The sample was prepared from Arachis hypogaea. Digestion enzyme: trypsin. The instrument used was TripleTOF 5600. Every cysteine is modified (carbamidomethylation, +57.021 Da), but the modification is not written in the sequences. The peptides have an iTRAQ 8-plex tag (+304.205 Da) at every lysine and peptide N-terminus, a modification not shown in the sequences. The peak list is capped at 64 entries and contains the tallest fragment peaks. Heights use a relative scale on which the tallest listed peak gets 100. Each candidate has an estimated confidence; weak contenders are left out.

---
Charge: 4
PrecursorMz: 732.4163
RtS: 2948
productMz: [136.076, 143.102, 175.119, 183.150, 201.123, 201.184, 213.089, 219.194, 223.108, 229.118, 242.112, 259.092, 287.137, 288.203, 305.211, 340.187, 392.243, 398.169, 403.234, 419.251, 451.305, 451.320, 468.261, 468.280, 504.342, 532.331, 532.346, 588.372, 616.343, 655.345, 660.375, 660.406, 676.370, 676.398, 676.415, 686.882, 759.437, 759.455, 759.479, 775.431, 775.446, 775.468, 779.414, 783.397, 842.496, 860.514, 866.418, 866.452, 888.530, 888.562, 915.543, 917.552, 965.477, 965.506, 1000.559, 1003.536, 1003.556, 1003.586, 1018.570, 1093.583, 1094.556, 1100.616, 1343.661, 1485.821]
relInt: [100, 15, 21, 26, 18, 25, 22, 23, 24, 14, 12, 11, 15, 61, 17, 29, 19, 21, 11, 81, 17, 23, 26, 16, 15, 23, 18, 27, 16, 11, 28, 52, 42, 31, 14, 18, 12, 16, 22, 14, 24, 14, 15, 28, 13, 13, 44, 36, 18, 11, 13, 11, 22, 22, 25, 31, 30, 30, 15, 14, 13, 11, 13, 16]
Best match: SLGNVIDPIEVIN[Deamidated]GISLEGLHK [very weak]
Fragment matches: {"676.40": "b4", "1003.59": "b7", "588.37": "y2", "451.32": "y1", "392.24": "b1", "686.88": "y10++", "888.53": "b6", "305.21": "intact tag", "775.47": "b5", "1100.62": "b8"}